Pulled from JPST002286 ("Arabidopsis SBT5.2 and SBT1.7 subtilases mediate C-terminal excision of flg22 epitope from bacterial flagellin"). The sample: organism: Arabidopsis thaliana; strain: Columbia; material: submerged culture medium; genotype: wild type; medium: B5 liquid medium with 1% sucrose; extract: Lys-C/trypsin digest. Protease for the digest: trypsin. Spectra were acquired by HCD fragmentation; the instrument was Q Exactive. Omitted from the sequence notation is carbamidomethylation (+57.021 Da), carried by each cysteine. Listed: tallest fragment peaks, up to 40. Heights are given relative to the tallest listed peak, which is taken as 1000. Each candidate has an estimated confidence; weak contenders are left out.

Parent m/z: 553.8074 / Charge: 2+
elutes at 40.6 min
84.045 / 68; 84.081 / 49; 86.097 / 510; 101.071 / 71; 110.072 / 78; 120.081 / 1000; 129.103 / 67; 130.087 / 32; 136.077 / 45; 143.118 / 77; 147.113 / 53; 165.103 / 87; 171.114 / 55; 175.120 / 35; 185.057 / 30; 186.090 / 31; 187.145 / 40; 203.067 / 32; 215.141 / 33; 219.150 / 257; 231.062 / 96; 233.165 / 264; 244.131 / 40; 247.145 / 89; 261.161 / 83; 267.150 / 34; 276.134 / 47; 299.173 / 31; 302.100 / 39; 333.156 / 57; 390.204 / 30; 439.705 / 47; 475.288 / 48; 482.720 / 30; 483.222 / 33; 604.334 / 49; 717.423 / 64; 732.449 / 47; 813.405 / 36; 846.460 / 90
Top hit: LFEIETQVK (confidence 0.99)
Calculated mass: 1105.6019 Da
Intensity explained: 63%
Bond coverage: 5 of 8
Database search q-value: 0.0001
Protein: Protein disulfide isomerase-like 1-3 (PDIL1-3, Q8VX13)
Position in protein: 265-273
Annotation: 147.113: y1, 475.288: y4, 604.334: y5, 717.423: y6, 846.460: y7, 261.161: b2, 390.204: b3, 129.103: y1-H2O, 130.087: y1-NH3, 233.165: a2, 84.045: immonium E-H2O, 84.081: immonium K-NH3, 86.097: immonium L/I, 101.071: immonium Q, 120.081: immonium F